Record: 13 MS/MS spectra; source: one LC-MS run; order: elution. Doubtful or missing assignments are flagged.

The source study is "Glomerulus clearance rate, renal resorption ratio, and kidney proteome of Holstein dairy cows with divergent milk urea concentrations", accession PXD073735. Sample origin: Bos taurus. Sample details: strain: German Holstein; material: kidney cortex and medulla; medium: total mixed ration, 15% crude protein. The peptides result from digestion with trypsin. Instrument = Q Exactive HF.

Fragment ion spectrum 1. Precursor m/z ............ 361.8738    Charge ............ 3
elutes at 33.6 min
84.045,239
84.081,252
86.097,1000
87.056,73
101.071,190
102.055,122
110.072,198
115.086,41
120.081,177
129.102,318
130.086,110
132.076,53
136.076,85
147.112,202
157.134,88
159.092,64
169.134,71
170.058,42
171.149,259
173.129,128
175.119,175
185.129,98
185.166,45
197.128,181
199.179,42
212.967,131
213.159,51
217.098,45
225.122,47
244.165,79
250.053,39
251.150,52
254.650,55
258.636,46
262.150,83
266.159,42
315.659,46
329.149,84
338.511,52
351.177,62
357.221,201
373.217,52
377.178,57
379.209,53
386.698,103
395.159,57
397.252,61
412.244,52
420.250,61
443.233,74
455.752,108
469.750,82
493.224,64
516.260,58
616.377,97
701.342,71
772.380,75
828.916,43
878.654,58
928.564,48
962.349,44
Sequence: VVLAANHFGR (0.95)
Mods: none
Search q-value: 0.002
Residues the ladder does not order: F8-G9
Identified fragments: 86.10 immonium L/I, 87.06 immonium N, 110.07 immonium H, 120.08 immonium F, 171.15 a2, 175.12 y1, 258.64 y4++, 315.66 y5++, 351.18 y6++, 379.21 y3, 386.70 y7++, 443.23 y8++, 516.26 y4, 701.34 y6, 772.38 y7

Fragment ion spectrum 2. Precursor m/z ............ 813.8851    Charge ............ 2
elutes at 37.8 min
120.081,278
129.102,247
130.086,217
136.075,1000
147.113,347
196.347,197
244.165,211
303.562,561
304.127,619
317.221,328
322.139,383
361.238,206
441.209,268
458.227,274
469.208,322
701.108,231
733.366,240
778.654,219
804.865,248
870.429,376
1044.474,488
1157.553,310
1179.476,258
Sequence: ASYFIC[+71.0371]HDQETIK selected as M+1 (0.99)
Mods: propionamide on C6
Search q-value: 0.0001
Residues the ladder does not order: A1-Y3, D8-E10, T11-I12
Identified fragments: 120.08 immonium F, 129.10 y1-H2O, 130.09 y1-NH3, 136.08 immonium Y, 147.11 y1, 304.13 b3-H2O, 322.14 b3, 361.24 y3, 441.21 a4, 469.21 b4, 733.37 y6, 804.87 prec-NH3++, 870.43 y7, 1044.47 y8, 1157.55 y9

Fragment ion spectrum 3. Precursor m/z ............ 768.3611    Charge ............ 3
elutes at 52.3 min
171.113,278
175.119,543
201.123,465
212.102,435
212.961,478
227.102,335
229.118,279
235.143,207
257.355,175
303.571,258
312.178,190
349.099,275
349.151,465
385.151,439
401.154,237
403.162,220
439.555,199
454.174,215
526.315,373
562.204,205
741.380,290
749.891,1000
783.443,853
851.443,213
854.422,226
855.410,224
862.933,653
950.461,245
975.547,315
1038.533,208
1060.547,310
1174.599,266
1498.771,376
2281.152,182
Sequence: EVC[+71.0371]C[+71.0371]PEPNLNNYGSITLHR selected as M+2 (0.99)
Mods: propionamide on C3 and propionamide on C4
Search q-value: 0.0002
Residues the ladder does not order: E1-V2, P5-E6, P7-L9, N11-Y12, G13-I15, T16-L17
Identified fragments: 175.12 y1, 201.12 a2, 212.10 internal PN, 227.10 internal PE, 229.12 b2, 312.18 y2, 349.10 internal C[+71.0371]C[+71.0371], 385.15 b3-H2O, 403.16 b3, 526.32 y4, 741.38 y13-NH3++, 749.89 y13++, 783.44 y7, 854.42 y15-NH3++, 862.93 y15++, 1060.55 y9, 1174.60 y10, 1498.77 y13

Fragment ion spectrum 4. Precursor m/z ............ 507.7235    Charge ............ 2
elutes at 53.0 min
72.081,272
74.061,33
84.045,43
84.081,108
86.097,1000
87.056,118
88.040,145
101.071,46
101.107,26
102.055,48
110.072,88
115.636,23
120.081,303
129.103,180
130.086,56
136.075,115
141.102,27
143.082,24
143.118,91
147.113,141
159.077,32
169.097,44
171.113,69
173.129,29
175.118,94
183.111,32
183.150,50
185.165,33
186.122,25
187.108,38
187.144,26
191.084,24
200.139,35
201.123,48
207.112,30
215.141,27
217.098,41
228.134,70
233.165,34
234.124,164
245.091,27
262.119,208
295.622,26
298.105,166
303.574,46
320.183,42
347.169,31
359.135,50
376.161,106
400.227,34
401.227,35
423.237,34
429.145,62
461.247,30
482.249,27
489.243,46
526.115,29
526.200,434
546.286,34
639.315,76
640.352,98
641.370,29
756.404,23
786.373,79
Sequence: NFNLPMC[+47.9847]K (0.90)
Mods: trioxidation on C7
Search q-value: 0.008
Residues the ladder does not order: N1-F2
Identified fragments: 84.08 immonium K-NH3, 86.10 immonium L/I, 87.06 a1, 101.11 immonium K, 120.08 immonium F, 129.10 y1-H2O, 130.09 y1-NH3, 147.11 y1, 200.14 internal NL-CO, 228.13 internal NL, 234.12 a2, 245.09 b2-NH3, 262.12 b2, 298.11 y2, 359.14 b3-NH3, 376.16 b3, 429.15 y3, 461.25 a4, 489.24 b4, 526.20 y4

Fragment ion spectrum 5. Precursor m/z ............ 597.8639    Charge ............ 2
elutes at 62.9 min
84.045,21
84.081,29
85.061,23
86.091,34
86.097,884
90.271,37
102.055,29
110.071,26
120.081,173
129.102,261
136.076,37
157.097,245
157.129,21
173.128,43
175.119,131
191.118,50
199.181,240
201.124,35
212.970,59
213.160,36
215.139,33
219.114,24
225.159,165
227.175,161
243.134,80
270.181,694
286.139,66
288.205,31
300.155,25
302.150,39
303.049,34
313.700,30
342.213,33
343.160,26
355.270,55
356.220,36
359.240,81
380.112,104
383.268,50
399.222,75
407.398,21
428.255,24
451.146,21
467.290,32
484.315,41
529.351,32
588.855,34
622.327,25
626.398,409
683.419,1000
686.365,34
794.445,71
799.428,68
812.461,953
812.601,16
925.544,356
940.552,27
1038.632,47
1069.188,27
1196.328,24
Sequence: GVLLEGPGLALR (0.99)
Mods: none
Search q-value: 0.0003
Residues the ladder does not order: G1-V2, P7-L9
Identified fragments: 84.05 immonium E-H2O, 86.10 immonium L/I, 102.06 immonium E, 129.10 a2, 157.10 b2, 175.12 y1, 199.18 internal LL-CO, 213.16 internal VL, 215.14 internal LE-CO, 227.18 internal LL, 243.13 internal LE, 270.18 b3, 288.21 y2, 300.16 internal LEG, 313.70 y6++, 342.21 y7++, 355.27 a4, 356.22 internal LLE, 359.24 y3, 383.27 b4, 588.86 prec-H2O++, 626.40 y6, 683.42 y7, 794.45 y8-H2O, 812.46 y8, 925.54 y9, 1038.63 y10

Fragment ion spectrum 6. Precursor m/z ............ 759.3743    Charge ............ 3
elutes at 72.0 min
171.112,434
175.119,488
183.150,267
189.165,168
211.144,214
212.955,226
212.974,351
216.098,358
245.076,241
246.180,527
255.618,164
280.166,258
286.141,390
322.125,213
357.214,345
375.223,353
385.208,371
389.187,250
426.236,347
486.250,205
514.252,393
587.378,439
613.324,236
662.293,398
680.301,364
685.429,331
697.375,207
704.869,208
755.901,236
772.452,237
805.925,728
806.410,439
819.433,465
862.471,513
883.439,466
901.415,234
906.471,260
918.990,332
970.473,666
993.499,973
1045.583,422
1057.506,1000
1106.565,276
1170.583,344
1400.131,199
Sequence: FC[+71.0371]GTSLPISQLSSGEVM[+15.9949]YLR selected as M+1 (0.90)
Mods: propionamide on C2 and oxidation on M17
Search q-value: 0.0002
Residues the ladder does not order: F1-C2, G3-L6, P7-Q10, G14-E15, V16-L19
Identified fragments: 175.12 y1, 286.14 internal GEV, 322.13 b2, 426.24 internal PISQ, 662.29 b6-H2O, 680.30 b6, 697.38 y5, 883.44 y7, 906.47 y8-CH4SO, 970.47 y8, 1057.51 y9, 1170.58 y10

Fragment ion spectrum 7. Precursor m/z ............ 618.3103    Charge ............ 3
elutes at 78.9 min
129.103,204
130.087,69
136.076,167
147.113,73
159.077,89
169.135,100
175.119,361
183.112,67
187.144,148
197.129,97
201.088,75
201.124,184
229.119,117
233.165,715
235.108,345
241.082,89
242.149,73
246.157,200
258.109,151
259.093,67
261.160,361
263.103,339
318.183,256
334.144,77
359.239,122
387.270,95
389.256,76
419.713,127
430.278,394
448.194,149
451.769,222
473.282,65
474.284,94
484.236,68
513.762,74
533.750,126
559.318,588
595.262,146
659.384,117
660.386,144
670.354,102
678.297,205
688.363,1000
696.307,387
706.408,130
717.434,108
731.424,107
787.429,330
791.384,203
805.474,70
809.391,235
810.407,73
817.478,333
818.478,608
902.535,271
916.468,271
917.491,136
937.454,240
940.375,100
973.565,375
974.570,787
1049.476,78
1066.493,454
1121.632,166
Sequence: [+27.9949]-APGGHFTLQEVEEALAR (0.80)
Identified fragments: 175.12 y1, 201.09 internal EA, 201.12 internal EV-CO, 229.12 internal EV, 241.08 internal EE-H2O, 242.15 internal LQ, 246.16 y2, 258.11 internal QE, 259.09 internal EE, 359.24 y3, 430.28 y4, 448.19 b5, 513.76 y9-H2O++, 533.75 b10++, 559.32 y5, 595.26 b6, 670.35 y6-H2O, 678.30 b7-H2O, 688.36 y6, 696.31 b7, 787.43 y7, 791.38 b8-H2O, 809.39 b8, 916.47 y8, 937.45 b9, 1049.48 b10-NH3, 1066.49 b10

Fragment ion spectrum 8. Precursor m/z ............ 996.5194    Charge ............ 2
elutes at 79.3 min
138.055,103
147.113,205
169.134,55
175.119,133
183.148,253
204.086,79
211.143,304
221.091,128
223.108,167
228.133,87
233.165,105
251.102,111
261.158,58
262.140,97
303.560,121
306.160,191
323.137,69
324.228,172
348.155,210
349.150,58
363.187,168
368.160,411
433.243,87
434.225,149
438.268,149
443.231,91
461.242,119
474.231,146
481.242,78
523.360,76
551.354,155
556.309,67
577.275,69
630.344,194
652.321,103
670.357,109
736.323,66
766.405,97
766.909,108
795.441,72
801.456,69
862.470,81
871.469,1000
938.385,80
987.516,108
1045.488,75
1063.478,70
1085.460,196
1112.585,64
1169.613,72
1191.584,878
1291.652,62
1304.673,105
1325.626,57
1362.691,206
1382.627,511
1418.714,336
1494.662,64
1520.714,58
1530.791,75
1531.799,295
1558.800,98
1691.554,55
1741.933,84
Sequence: SYPILNIPEELAPVATDK with a sodium ion in place of a proton (+21.982 Da) (unlocalised) (0.90)
Identified fragments: 147.11 y1, 183.15 internal PI-CO, 211.14 internal PI, 223.11 a2, 228.13 internal LN, 251.10 b2, 262.14 y2, 324.23 internal PIL, 348.16 b3, 363.19 y3, 433.24 a4, 434.23 y4, 438.27 internal PILN, 443.23 b4-H2O, 461.24 b4, 551.35 internal PILNI, 556.31 b5-H2O, 630.34 y6, 670.36 b6-H2O, 766.41 y14++, 766.91 y14++ isotope, 801.46 b7, 862.47 y16-H2O++, 871.47 y16++, 987.52 prec-H2O++, 1191.58 y11, 1291.65 b11, 1304.67 y12, 1362.69 b12, 1418.71 y13, 1531.80 y14, 1558.80 b14, 1741.93 y16

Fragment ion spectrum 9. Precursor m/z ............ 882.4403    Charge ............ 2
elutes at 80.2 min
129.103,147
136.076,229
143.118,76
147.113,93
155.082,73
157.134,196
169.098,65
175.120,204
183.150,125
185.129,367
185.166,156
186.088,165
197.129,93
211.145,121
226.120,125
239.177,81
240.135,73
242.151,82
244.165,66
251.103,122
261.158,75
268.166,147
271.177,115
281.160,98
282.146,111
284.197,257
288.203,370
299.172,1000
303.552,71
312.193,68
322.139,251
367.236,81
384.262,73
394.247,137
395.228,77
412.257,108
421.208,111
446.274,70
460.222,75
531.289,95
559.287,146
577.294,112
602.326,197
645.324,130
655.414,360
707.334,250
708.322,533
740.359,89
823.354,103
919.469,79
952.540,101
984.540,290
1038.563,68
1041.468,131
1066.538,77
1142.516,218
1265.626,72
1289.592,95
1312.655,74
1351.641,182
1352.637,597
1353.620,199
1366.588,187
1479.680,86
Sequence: QGLLPLTFADPADYN[+0.9840]K (0.50)
Identified fragments: 129.10 y1-H2O, 136.08 immonium Y, 147.11 y1, 186.09 b2, 271.18 a3, 281.16 b3-H2O, 282.15 b3-NH3, 284.20 internal GLL, 299.17 b3, 312.19 internal PLT, 384.26 a4, 394.25 b4-H2O, 395.23 b4-NH3, 412.26 b4, 645.32 internal PLTFAD, 708.32 y6, 823.35 y7, 1038.56 b10-H2O, 1041.47 y9, 1142.52 y10, 1352.64 y12

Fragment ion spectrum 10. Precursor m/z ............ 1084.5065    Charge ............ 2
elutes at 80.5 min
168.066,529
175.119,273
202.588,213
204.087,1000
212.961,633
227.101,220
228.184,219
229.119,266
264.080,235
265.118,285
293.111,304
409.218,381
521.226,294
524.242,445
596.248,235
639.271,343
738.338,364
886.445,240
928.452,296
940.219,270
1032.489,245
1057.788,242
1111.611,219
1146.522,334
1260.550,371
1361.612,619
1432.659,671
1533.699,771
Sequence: EYLDLTATNNFFVDDYAR selected as M+1 (0.99)
Mods: none
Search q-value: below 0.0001
Residues the ladder does not order: E1-Y2, L3-D4, Y16-A17
Identified fragments: 175.12 y1, 229.12 internal LD, 265.12 a2, 293.11 b2, 409.22 y3, 521.23 b4, 524.24 y4, 639.27 y5, 738.34 y6, 1032.49 y8, 1146.52 y9, 1260.55 y10, 1361.61 y11, 1432.66 y12, 1533.70 y13

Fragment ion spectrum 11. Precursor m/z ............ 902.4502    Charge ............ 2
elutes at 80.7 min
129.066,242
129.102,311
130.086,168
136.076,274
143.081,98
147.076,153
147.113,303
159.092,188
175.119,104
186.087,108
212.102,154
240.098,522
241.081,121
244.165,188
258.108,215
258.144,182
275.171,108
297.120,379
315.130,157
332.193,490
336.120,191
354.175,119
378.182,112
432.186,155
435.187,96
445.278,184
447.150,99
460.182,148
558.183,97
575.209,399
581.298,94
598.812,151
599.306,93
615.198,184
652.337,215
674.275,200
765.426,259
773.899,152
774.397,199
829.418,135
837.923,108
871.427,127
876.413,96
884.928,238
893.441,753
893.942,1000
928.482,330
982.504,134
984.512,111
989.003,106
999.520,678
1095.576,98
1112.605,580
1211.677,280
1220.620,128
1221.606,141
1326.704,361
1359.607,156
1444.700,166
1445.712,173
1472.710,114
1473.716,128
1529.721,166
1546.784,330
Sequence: unknown

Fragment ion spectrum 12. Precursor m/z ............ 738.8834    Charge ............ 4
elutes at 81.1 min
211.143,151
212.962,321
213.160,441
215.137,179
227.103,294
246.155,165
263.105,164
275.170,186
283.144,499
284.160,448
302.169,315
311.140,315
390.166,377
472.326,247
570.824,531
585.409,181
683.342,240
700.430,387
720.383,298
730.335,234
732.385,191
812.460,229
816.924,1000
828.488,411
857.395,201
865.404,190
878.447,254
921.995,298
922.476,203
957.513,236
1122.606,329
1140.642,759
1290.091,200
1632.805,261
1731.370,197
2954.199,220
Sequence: YFLDN[+0.9840]LDKLGEPEYIPSQQDILLAR selected as M+1 (0.50); alternatively YFLDNLDKLGEPEYIPSQQDILLAR selected as M+2 (0.40)
Identified fragments, taking the likeliest candidate: 246.16 y2, 283.14 a2, 311.14 b2, 390.17 internal PEY, 472.33 y4, 570.82 y10++, 585.41 y5, 700.43 y6, 828.49 y7, 1140.64 y10

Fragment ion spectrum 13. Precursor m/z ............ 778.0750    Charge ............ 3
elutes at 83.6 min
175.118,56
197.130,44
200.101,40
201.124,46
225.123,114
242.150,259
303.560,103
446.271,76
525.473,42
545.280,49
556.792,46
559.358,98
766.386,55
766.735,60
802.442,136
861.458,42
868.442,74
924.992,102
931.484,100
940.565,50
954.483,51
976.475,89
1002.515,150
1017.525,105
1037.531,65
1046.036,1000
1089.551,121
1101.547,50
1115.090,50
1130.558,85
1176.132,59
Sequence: LQGGQIEEVILQAENELSLAR + a sodium ion in place of a proton (+21.982 Da) (site open) (0.90)
Identified fragments: 175.12 y1, 200.10 internal QA, 201.12 internal LS, 225.12 b2-NH3, 242.15 b2, 446.27 y4, 556.79 y10-H2O++, 559.36 y5, 802.44 y7, 868.44 y15++, 924.99 y16++, 931.48 y8, 976.48 b9, 1002.52 y9, 1017.53 y18++, 1037.53 y19-NH3++, 1046.04 y19++, 1089.55 b10, 1101.55 y20-NH3++